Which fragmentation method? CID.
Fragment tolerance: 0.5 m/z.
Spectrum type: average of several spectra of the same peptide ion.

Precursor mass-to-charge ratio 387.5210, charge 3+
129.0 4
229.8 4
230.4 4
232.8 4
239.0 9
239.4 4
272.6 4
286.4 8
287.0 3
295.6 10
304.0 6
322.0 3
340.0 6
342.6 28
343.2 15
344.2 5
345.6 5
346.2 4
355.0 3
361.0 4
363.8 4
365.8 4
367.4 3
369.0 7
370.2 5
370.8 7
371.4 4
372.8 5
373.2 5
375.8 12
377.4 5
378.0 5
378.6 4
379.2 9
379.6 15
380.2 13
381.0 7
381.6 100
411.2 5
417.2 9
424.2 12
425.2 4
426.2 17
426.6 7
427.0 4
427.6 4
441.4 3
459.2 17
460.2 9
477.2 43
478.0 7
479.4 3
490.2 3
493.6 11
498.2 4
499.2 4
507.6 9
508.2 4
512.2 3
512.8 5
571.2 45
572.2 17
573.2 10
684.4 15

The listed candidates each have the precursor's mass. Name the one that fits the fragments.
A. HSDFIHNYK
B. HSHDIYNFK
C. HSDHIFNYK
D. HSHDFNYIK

C. Match counts for b and y ions: 7 for A, 10 for B, 14 for C and 6 for D.

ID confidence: 0.99
Matched peaks: y3 (424.2), y4 (571.2), y4++ (286.4), y5 (684.4), y5++ (342.6), b3 (340.0), b4 (477.2), b4++ (239.0), b5++ (295.6), b7++ (426.2), b8++ (507.6), b4-H2O (459.2), b7-H2O++ (417.2), precursor-H2O+++ (381.6), y3 iso1 (425.2), y4 iso1 (572.2)